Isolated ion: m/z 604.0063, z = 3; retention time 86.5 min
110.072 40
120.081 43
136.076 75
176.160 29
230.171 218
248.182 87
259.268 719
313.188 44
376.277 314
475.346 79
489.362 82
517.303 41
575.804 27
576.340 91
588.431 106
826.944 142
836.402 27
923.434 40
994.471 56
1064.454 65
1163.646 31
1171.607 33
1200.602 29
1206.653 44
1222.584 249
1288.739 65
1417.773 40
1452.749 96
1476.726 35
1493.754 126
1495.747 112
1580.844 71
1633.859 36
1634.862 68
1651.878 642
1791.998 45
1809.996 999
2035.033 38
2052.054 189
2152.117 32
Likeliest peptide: [TMT6plex]-YESLSYLDVLK[TMT6plex] and a sodium ion in place of a proton (+21.982 Da), position not fixed by the fragments [high]
Protein match: Uridylate kinase (pyrH, O31749); Location: 182-192; Protein's organism: Bacillus subtilis; Precursor neutral mass: 1808.997 Da
Fragment assignments: 376.277 is y1, 1222.584 is b8, 230.171 is intact tag, 588.431 is y3, 489.362 is y2, 136.076 is imm. Y, 1288.739 is y9, 1417.773 is y10

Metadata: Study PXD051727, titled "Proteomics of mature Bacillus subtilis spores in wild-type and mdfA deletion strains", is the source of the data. Taxon: Bacillus subtilis PY79. Experimental condition: strain: PY79; material: mature spores; extract: high pH reversed-phase peptide fraction; fraction: 4. Protease: trypsin. These spectra were measured on Orbitrap Fusion.